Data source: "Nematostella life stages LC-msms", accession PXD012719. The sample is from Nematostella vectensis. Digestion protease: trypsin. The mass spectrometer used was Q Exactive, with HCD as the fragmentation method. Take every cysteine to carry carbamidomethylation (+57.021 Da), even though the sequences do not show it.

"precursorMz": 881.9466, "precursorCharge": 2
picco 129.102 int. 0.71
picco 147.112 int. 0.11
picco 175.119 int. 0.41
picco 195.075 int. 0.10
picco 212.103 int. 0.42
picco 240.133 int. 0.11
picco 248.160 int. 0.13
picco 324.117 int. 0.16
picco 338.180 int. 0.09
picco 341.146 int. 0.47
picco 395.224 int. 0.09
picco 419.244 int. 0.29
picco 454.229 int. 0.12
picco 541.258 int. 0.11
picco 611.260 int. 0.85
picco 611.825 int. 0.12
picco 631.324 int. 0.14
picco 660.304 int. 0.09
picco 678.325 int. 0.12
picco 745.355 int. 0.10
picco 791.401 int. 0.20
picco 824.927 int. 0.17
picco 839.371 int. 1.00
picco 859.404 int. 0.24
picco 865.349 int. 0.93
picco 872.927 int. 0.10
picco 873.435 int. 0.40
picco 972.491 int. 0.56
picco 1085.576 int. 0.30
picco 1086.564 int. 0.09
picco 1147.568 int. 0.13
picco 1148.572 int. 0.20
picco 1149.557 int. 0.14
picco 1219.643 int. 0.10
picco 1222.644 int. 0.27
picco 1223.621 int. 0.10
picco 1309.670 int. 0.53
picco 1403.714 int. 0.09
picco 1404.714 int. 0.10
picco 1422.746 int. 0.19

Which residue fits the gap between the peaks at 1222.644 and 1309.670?
The difference is 87.026, which corresponds to serine (S), residue mass 87.032.

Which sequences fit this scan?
{"NPEISHILNNPDLMR": 0.99}

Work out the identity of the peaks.
175.119 y1, 195.075 b2-NH3, 212.103 b2, 324.117 b3-NH3, 338.180 int ISH, 341.146 b3, 419.244 y3, 454.229 b4, 541.258 b5, 611.825 y10²⁺, 631.324 y5, 660.304 b6-H2O, 678.325 b6, 791.401 b7, 824.927 y14²⁺, 859.404 y7, 873.435 precursor-NH3²⁺, 972.491 y8, 1085.576 y9, 1222.644 y10, 1309.670 y11, 1422.746 y12

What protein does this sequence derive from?
Ubiquitin-like domain-containing protein (NEMVEDRAFT_v1g132153, A7SUC7), residues 195 to 209.

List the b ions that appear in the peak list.
b2, b3, b4, b5, b6 and b7.

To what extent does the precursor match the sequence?
The deviation from the calculated m/z of 881.9489 is -2.6 ppm.